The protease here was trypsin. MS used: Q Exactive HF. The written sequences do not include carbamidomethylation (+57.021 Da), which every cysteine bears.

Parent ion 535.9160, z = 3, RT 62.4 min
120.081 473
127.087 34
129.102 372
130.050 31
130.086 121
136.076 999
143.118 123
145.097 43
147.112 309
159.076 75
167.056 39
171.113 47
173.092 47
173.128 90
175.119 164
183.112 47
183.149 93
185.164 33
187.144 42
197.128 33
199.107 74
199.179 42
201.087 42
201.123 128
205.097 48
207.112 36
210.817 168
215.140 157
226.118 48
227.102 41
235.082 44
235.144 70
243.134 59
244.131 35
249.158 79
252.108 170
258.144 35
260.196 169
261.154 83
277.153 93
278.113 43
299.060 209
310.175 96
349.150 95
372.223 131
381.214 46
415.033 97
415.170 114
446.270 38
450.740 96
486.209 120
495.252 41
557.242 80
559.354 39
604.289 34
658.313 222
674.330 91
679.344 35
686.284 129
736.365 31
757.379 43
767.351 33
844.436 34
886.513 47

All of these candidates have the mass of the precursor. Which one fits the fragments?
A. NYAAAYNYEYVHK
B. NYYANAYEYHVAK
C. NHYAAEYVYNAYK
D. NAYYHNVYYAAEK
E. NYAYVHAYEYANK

Answer C: NHYAAEYVYNAYK.

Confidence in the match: very strong, 99%
Fragment annotation: 129.102 = y1-18 | 130.086 = y1-17 | 136.076 = immonium Y | 147.112 = y1 | 235.082 = b2-17 | 252.108 = b2 | 310.175 = y2 | 349.150 = internal YNA | 381.214 = y3 | 415.170 = b3 | 486.209 = b4 | 495.252 = y4 | 557.242 = b5 | 658.313 = y5 | 686.284 = b6 | 757.379 = y6